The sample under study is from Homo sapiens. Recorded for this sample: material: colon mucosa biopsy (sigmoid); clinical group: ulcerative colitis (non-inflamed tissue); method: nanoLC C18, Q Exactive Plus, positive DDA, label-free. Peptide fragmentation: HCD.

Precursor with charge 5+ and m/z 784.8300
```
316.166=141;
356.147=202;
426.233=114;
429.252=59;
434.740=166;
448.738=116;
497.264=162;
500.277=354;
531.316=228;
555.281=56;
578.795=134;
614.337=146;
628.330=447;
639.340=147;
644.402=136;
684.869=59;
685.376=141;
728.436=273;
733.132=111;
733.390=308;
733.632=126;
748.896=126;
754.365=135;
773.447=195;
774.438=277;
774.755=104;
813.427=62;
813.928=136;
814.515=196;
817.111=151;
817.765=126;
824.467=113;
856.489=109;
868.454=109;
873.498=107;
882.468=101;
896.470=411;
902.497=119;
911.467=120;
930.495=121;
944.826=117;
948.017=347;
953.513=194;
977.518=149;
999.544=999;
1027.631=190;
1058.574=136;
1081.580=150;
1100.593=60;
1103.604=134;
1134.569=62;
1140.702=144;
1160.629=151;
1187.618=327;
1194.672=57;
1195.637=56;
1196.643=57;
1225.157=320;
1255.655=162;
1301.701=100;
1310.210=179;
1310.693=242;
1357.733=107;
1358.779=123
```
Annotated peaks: 356.147 -> int PEE | 448.738 -> b8++ | 497.264 -> b9++ | 500.277 -> y9++ | 531.316 -> y5 | 555.281 -> int PTLNE | 578.795 -> b10++ | 628.330 -> b11++ | 639.340 -> int PEELGL | 644.402 -> y6 | 684.869 -> b12++ | 685.376 -> b12++ M+1 | 748.896 -> b13++ | 773.447 -> y7 | 813.427 -> b14++ | 813.928 -> b14++ M+1 | 817.111 -> b21+++ | 896.470 -> b8 | 902.497 -> y8 | 948.017 -> b16++ | 999.544 -> y9 | 1100.593 -> y10 | 1103.604 -> b19++ | 1160.629 -> b20++ | 1187.618 -> y11 | 1225.157 -> b21++ | 1255.655 -> b11 | 1301.701 -> b23-NH3++ | 1310.210 -> b23++ | 1357.733 -> y13
Interpretation: AGPHKEIYPYVIQELRPTLNELGISTPEELGLDKV with an M+1 precursor, 90%
Elemental formula: C178H284N44O55
Organism: Homo sapiens
Observed mass: 3919.114 Da (M+1 peak)
Stretches of unproven order: A1-Y8, L15-R16, P17-L19, G31-V35